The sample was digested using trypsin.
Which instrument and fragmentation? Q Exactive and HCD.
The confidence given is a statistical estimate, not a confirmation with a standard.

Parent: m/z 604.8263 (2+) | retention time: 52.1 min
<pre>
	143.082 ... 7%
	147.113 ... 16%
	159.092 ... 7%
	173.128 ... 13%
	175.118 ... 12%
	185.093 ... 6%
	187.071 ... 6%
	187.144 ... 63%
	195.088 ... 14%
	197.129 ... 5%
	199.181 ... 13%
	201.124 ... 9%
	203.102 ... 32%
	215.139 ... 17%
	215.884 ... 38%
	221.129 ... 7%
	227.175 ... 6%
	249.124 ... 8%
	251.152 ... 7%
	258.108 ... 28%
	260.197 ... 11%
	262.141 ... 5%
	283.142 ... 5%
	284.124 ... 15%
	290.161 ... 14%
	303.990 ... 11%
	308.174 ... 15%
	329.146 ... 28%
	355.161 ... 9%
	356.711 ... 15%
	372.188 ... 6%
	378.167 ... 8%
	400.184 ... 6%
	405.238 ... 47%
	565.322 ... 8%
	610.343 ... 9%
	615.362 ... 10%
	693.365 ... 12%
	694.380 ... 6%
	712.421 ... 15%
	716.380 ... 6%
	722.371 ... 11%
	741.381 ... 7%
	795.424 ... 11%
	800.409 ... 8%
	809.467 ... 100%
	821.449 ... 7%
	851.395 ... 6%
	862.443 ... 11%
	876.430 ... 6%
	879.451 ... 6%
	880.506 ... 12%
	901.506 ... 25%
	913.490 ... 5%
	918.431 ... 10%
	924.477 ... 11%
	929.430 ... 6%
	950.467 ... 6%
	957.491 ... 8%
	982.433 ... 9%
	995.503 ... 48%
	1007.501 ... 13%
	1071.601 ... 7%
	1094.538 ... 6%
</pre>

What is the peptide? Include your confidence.
ADAAAPPPPFVR [0.99]

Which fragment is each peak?
175.118  y(1)
187.071  b(2)
258.108  b(3)
329.146  b(4)
356.711  y(6) 2+
372.188  a(5)
400.184  b(5)
405.238  y(7) 2+
615.362  y(5)
712.421  y(6)
809.467  y(7)
880.506  y(8)

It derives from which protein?
Dual specificity phosphatase 28 (DUSP28, A0AAA9SJS6), residues 10 to 21.

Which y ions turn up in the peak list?
y1, y5, y6, y7 and y8.

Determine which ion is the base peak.
m/z 809.467 is y(7): the last 7 residues (PPPPFVR), charge 1+.